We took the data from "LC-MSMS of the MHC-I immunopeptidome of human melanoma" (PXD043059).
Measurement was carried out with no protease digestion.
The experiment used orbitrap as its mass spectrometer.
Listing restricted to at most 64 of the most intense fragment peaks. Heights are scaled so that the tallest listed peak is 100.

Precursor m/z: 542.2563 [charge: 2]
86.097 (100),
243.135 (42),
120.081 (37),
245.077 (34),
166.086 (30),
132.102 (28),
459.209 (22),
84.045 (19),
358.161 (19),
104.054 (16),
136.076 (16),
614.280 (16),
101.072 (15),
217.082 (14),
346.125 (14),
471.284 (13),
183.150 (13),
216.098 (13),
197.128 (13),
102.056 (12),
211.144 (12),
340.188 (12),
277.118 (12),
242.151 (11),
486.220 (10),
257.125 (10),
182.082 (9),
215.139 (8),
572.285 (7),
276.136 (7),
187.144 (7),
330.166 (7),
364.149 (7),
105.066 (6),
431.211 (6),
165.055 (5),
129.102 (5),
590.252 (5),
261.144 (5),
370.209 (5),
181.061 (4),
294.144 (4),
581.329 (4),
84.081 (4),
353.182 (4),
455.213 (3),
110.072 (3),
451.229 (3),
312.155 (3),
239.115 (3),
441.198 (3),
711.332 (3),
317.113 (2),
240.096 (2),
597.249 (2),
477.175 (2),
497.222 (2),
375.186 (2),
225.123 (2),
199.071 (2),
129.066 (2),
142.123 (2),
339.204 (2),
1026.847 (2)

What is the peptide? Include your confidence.
ITDEIMSQF [firm, 99%]

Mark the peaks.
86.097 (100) [L/I immonium],
243.135 (42) [?],
120.081 (37) [F immonium],
245.077 (34) [?],
166.086 (30) [y1],
132.102 (28) [?],
459.209 (22) [b4],
84.045 (19) [E-H2O immonium],
358.161 (19) [internal-DEI],
104.054 (16) [M immonium],
136.076 (16) [?],
614.280 (16) [?],
101.072 (15) [Q immonium],
217.082 (14) [?],
346.125 (14) [internal-TDE],
471.284 (13) [?],
183.150 (13) [?],
216.098 (13) [?],
197.128 (13) [b2-H2O],
102.056 (12) [E immonium],
211.144 (12) [?],
340.188 (12) [?],
277.118 (12) [y2-NH3],
242.151 (11) [?],
486.220 (10) [?],
257.125 (10) [?],
182.082 (9) [?],
215.139 (8) [b2],
572.285 (7) [?],
276.136 (7) [y2-H2O],
187.144 (7) [a2],
330.166 (7) [b3],
364.149 (7) [y3-NH3],
105.066 (6) [?],
431.211 (6) [a4],
165.055 (5) [?],
129.102 (5) [?],
590.252 (5) [?],
261.144 (5) [?],
370.209 (5) [?],
181.061 (4) [?],
294.144 (4) [y2],
581.329 (4) [?],
84.081 (4) [?],
353.182 (4) [?],
455.213 (3) [?],
110.072 (3) [?],
451.229 (3) [?],
312.155 (3) [b3-H2O],
239.115 (3) [?],
441.198 (3) [b4-H2O],
711.332 (3) [?],
317.113 (2) [?],
240.096 (2) [?],
597.249 (2) [?],
477.175 (2) [?],
497.222 (2) [?],
375.186 (2) [?],
225.123 (2) [?],
199.071 (2) [?],
129.066 (2) [?],
142.123 (2) [?],
339.204 (2) [?],
1026.847 (2) [?]

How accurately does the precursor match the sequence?
The theoretical value, m/z 542.2550, yields a relative error of +2.4 ppm.

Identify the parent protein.
Transforming growth factor beta-1-induced transcript 1 protein (TGFB1I1, O43294), residues 107 to 115.